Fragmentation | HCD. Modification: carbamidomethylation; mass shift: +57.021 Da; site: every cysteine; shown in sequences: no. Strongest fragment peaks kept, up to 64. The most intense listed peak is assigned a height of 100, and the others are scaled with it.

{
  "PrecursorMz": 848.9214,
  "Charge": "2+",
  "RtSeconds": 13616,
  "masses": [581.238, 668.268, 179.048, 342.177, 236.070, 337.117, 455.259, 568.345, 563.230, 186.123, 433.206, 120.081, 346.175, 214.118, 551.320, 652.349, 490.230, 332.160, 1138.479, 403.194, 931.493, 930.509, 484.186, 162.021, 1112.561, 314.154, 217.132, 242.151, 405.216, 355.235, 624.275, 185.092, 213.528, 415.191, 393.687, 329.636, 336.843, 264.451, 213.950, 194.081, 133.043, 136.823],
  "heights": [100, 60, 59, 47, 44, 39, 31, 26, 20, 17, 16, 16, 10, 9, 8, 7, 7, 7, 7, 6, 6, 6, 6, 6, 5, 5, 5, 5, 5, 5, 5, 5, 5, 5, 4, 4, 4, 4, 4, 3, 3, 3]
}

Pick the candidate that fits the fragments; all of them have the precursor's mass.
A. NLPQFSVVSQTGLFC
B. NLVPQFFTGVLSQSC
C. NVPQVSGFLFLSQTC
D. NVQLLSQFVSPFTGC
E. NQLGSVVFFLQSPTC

D; NVQLLSQFVSPFTGC.

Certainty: very high
Interpreted peaks: 120.081 immonium F, 133.043 immonium C(cam), 179.048 y1, 185.092 internal SP, 186.123 a2, 214.118 b2, 236.070 y2, 242.151 internal QL, 332.160 internal SPF, 337.117 y3, 342.177 b3, 346.175 internal PFT, 355.235 internal QLL, 403.194 internal PFTG, 433.206 internal SPFT, 455.259 b4, 484.186 y4, 551.320 b5-NH3, 563.230 y5-H2O, 568.345 b5, 581.238 y5, 668.268 y6, 930.509 b8